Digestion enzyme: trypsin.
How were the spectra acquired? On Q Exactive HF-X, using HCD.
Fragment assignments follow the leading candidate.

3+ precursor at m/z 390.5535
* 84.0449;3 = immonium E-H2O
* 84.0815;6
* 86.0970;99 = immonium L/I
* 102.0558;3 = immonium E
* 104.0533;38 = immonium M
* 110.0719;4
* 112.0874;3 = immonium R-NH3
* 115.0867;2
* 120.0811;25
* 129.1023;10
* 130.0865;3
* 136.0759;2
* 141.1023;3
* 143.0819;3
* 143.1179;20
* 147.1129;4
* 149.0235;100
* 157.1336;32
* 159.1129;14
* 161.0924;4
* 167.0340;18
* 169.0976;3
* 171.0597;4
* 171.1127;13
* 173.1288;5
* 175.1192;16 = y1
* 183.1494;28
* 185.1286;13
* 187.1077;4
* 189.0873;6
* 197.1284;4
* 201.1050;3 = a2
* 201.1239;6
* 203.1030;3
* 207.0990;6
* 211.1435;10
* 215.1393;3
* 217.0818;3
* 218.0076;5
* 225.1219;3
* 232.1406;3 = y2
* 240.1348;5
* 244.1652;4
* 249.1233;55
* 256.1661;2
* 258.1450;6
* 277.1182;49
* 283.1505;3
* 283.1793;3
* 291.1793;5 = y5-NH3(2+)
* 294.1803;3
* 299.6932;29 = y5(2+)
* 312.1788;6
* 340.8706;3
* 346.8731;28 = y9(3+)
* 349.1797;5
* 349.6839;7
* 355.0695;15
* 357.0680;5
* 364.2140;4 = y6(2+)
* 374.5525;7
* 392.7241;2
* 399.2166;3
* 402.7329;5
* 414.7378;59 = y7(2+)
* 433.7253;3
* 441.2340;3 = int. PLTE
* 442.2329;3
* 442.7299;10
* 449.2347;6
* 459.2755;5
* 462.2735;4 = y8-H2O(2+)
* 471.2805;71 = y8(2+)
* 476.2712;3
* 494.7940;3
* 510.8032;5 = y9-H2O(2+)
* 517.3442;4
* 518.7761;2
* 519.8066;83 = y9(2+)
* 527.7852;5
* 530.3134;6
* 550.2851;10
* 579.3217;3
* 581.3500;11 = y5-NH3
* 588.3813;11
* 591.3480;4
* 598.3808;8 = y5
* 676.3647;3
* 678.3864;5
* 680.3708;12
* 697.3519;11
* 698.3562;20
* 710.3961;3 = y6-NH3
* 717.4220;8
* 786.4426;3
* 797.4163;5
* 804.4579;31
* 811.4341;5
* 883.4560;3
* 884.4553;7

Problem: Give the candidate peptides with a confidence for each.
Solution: MPLTEPLRGR (almost certain)
Probably co-isolated: LGLSVFTHHR, 3+, precursor 389.55. Ions: b2 171.1127, y2 312.1788, y3 449.2347, y4 550.2851, y5 697.3519, y7 883.4560